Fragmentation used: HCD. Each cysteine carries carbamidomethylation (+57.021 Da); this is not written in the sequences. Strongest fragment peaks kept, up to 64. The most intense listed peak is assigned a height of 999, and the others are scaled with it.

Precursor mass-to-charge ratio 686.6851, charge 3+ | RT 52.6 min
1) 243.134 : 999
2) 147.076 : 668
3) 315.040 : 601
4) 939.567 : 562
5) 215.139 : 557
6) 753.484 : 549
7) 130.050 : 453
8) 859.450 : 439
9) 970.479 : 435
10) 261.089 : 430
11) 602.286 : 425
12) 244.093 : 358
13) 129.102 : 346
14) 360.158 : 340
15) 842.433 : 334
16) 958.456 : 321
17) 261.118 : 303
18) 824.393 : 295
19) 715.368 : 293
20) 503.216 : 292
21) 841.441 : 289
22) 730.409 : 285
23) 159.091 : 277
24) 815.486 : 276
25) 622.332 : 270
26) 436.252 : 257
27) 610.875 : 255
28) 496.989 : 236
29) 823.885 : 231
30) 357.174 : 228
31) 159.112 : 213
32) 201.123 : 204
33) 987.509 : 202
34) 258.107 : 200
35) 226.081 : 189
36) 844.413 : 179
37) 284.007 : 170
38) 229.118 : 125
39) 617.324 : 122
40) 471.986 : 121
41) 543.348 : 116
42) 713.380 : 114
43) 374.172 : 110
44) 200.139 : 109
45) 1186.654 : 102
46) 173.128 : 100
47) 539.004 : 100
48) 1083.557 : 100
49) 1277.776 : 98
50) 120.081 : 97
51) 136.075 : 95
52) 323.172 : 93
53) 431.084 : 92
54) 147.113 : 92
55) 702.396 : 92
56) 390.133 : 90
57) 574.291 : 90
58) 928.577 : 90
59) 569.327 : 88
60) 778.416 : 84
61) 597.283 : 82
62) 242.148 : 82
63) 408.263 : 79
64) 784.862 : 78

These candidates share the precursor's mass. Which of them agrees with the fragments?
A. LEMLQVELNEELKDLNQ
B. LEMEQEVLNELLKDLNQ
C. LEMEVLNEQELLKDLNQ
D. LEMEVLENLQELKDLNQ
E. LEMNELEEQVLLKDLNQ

Choice D (LEMEVLENLQELKDLNQ). The b and y ions that match come to 7 for A, 8 for B, 11 for C, 14 for D and 6 for E.

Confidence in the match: confident
Annotated peaks:
b2: 243.134
y1: 147.076
a2: 215.139
y1-NH3: 130.050
y7: 859.450
y8-NH3: 970.479
internal-EM: 261.089
b5: 602.286
y2-NH3: 244.093
internal-MEV: 360.158
b8: 958.456
y2: 261.118
b6: 715.368
b4: 503.216
y7-H2O: 841.441
y6: 730.409
y3-NH3: 357.174
internal-EV-CO: 201.123
y8: 987.509
internal-QE: 258.107
b7: 844.413
internal-EV: 229.118
y5: 617.324
y6-NH3: 713.380
b3: 374.172
y9-NH3: 1083.557
internal-EME: 390.133
a5: 574.291
y13^2: 778.416
internal-LQ: 242.148